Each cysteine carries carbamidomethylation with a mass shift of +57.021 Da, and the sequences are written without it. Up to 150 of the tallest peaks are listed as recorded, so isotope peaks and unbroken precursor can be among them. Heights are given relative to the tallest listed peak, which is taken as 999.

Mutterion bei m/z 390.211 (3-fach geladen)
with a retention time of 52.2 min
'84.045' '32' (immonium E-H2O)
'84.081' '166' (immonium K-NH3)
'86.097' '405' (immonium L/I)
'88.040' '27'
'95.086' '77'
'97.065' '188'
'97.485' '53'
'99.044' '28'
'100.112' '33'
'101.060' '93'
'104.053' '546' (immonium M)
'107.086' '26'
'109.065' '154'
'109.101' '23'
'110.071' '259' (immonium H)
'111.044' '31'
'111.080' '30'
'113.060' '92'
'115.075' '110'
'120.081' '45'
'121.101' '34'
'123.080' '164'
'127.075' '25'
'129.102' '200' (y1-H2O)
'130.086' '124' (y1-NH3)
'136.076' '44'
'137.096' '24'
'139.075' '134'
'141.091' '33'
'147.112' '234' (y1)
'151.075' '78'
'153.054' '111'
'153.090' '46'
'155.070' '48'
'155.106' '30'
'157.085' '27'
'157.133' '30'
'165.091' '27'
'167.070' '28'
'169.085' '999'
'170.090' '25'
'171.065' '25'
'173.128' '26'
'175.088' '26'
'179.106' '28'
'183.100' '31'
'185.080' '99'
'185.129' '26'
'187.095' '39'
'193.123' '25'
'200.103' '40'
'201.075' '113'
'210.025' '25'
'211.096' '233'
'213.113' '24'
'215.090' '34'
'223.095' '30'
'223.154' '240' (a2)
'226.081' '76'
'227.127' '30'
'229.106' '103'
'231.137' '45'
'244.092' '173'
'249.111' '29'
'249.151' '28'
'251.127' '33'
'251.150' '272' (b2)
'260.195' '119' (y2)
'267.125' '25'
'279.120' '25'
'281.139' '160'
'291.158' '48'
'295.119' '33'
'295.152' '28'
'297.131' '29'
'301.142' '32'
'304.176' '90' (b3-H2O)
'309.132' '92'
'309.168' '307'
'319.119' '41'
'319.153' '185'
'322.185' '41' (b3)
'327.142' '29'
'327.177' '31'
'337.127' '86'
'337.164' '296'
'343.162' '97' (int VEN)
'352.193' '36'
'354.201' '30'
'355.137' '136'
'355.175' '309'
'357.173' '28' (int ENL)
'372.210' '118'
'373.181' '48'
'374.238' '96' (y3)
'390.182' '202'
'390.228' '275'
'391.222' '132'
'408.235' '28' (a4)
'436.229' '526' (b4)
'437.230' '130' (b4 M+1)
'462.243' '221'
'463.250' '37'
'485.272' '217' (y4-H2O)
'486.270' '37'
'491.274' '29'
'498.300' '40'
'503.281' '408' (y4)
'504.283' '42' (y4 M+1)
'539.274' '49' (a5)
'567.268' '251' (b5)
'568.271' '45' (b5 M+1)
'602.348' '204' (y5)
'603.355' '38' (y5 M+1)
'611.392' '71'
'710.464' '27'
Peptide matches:
1) HIANMVENLK (high)
PTMs: none | Intensity explained: 40% | Cleavages seen: 8 of 9 | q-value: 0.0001 | Protein match: E3 ubiquitin-protein ligase TRIM21 (Trim21, Q62191) | Neutral mass: 1167.611 Da | Order not shown by the fragments: H1-I2

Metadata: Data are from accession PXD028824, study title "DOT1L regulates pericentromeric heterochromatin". Species of origin: Mus musculus. The sample: material: embryonic stem cells. The peptides result from digestion with trypsin. Which instrument? Q Exactive Plus.